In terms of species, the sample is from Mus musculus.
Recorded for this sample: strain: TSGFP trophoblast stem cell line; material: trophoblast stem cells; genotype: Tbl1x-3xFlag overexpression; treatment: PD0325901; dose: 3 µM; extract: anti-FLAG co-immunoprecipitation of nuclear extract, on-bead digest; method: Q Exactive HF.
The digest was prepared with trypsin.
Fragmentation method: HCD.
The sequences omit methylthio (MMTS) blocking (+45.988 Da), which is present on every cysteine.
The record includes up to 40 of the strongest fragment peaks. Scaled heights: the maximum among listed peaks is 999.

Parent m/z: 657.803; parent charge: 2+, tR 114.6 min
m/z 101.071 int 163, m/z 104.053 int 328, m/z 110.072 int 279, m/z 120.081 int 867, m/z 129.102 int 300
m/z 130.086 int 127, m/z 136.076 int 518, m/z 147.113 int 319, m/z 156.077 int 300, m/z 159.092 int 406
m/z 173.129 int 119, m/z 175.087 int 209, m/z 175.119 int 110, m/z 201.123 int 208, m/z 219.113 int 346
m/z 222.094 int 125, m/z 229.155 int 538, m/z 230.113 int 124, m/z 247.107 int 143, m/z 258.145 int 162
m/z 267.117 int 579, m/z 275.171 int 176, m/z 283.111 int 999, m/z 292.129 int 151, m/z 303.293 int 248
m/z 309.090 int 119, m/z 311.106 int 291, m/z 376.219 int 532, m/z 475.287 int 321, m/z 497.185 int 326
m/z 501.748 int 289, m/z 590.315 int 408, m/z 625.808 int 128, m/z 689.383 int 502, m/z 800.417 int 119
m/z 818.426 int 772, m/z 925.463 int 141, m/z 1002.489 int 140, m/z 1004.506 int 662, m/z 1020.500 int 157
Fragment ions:
y1: 147.11
y2: 275.17
y3: 376.22
y4: 475.29
y5: 590.32
y6: 689.38
y7: 818.43
y8: 1004.51
b2: 311.11
b3: 497.19
y1-H2O: 129.10
y1-NH3: 130.09
y2-NH3: 258.15
y7-H2O: 800.42
b2-CH4SO: 247.11
a2: 283.11
p-CH4SO(2+): 625.81
internal-VT-CO: 173.13
internal-VT: 201.12
internal-TQ: 230.11
imm(Q): 101.07
imm(M): 104.05
imm(Y): 136.08
imm(W): 159.09
Best candidate: M[Oxidation]YWEVDVTQK
P(correct): 99%
Monoisotopic mass: 1313.5962 Da
Matched intensity: 64%
Cleavages seen: 8 of 9
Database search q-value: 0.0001
From protein: E3 ubiquitin-protein ligase TRIM21 (Trim21, Q62191)
Organism: Mus musculus